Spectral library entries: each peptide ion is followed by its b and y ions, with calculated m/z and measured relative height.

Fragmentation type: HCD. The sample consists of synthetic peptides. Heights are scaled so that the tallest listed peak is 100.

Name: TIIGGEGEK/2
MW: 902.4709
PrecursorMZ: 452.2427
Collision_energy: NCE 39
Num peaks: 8
147.11 43 y1
215.14 45 b2
276.16 12 y2
333.18 57 y3
462.22 4 y4
519.24 28 y5
576.26 100 y6
689.35 77 y7

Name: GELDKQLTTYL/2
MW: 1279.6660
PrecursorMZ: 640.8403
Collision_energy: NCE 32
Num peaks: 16
132.10 35 y1
187.07 38 b2
295.17 100 y2
300.16 9 b3
396.21 5 y3
415.18 12 b4
497.26 5 y4
543.28 22 b5
671.34 31 b6
784.42 47 b7
866.50 6 y7
885.47 31 b8
981.53 8 y8
986.52 43 b9
1094.61 6 y9
1149.58 10 b10

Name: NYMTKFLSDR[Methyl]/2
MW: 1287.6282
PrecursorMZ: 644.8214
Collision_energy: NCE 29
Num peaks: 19
189.13 28 y1
278.11 68 b2
304.16 3 y2
390.22 7 y6(2+)
391.19 18 y3
409.15 34 b3
440.75 10 y7(2+)
504.28 30 y4
506.27 59 y8(2+)
510.20 15 b4
587.80 39 y9(2+)
638.30 3 b5
651.35 93 y5
779.44 48 y6
785.37 8 b6
880.49 100 y7
898.45 5 b7
1011.53 76 y8
1100.51 7 b9

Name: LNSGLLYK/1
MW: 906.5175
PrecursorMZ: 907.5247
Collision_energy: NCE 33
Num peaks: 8
147.11 26 y1
228.13 22 b2
315.17 2 b3
372.19 9 b4
423.26 88 y3
485.27 100 b5
598.36 4 b6
761.42 11 b7

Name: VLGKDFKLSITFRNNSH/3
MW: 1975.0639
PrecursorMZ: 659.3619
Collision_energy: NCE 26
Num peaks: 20
156.08 100 y1
213.16 18 b2
243.11 3 y2
270.18 3 b3
438.21 2 y7(2+)
513.30 7 b5
538.27 8 y9(2+)
594.81 8 y10(2+)
658.86 89 y11(2+)
732.39 15 y12(2+)
774.36 5 y6
788.47 4 b7
789.90 30 y13(2+)
853.95 4 y14(2+)
867.49 5 b15(2+)
875.41 14 y7
882.46 71 y15(2+)
911.00 23 b16(2+)
939.01 11 y16(2+)
1075.53 6 y9

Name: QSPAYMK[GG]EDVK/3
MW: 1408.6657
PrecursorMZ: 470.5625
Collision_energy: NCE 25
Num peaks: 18
147.11 34 y1
216.10 22 b2
246.18 96 y2
361.21 14 y3
366.70 18 y5(2+)
384.19 11 b4
432.22 47 y6(2+)
490.25 49 y4
513.75 28 y7(2+)
547.25 19 b5
549.27 26 y8(2+)
597.79 100 y9(2+)
632.29 4 b10(2+)
641.31 10 y10(2+)
732.39 72 y5
863.43 30 y6
1026.49 19 y7
1097.53 7 y8

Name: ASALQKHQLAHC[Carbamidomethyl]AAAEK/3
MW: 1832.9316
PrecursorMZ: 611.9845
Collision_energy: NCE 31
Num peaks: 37
147.11 57 y1
159.08 35 b2
230.11 30 b3
276.16 22 y2
343.20 19 b4
347.19 16 y3
393.68 46 y7(2+)
418.23 14 y4
429.20 24 y8(2+)
432.74 38 b8(2+)
471.26 11 b5
485.74 4 y9(2+)
489.27 33 y5
524.80 11 b10(2+)
549.77 13 y10(2+)
593.33 26 b11(2+)
618.30 100 y11(2+)
649.30 67 y6
673.34 21 b12(2+)
682.35 71 y12(2+)
708.86 24 b13(2+)
736.41 4 b7
744.38 45 b14(2+)
746.38 62 y13(2+)
779.90 56 b15(2+)
786.36 67 y7
802.92 59 y14(2+)
838.44 73 y15(2+)
844.42 74 b16(2+)
857.39 53 y8
864.47 5 b8
881.95 27 y16(2+)
970.48 31 y9
977.55 5 b9
1048.59 15 b10
1098.54 13 y10
1235.59 14 y11

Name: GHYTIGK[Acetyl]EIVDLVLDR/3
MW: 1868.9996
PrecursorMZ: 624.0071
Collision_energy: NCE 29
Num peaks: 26
175.12 16 y1
195.09 6 b2
290.15 10 y2
308.19 1 y5(2+)
358.15 5 b3
400.21 17 b7(2+)
403.23 29 y3
415.24 1 y7(2+)
459.20 8 b4
464.73 26 b8(2+)
502.30 40 y4
521.27 7 b9(2+)
570.81 2 b10(2+)
572.28 12 b5
615.38 38 y5
628.32 4 b11(2+)
629.30 8 b6
730.41 100 y6
799.41 22 b7
829.48 71 y7
928.45 60 b8
942.56 18 y8
1041.54 17 b9
1071.60 11 y9
1140.60 1 b10
1255.63 5 b11

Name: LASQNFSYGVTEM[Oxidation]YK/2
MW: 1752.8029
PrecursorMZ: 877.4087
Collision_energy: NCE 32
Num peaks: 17
147.11 12 y1
185.13 52 b2
272.16 12 b3
310.18 22 y2
400.22 7 b4
457.21 40 y3
514.26 11 b5
586.25 25 y4
661.33 10 b6
687.30 68 y5
786.37 12 y6
843.39 100 y7
1006.46 57 y8
1093.49 98 y9
1240.56 42 y10
1354.60 38 y11
1569.69 6 y13

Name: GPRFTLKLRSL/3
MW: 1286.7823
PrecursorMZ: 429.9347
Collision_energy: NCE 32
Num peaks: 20
132.10 4 y1
219.13 2 y2
280.15 5 b5(2+)
308.71 10 y5(2+)
311.18 5 b3
365.25 3 y6(2+)
375.24 25 y3
400.74 1 b7(2+)
457.28 2 b8(2+)
458.25 5 b4
488.32 100 y4
535.34 1 b9(2+)
559.30 43 b5
567.36 2 y9(2+)
578.85 2 b10(2+)
615.89 1 y10(2+)
616.41 71 y5
672.38 29 b6
729.50 9 y6
800.48 3 b7

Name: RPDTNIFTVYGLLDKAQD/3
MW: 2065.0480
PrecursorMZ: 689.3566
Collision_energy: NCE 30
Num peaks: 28
134.04 20 y1
262.10 12 y2
349.19 8 b6(2+)
369.19 4 b3
422.72 9 b7(2+)
461.24 23 y4
473.24 39 b8(2+)
511.76 3 y9(2+)
522.78 8 b9(2+)
576.26 58 y5
584.28 36 b5
604.31 7 b10(2+)
632.82 17 b11(2+)
689.35 100 y6
697.36 67 b6
802.43 20 y7
803.42 9 b14(2+)
844.43 24 b7
859.45 64 y8
902.98 19 b16(2+)
945.48 45 b8
1022.52 44 y9
1044.55 66 b9
1121.58 7 y10
1207.61 9 b10
1222.63 6 y11
1264.63 19 b11
1377.72 8 b12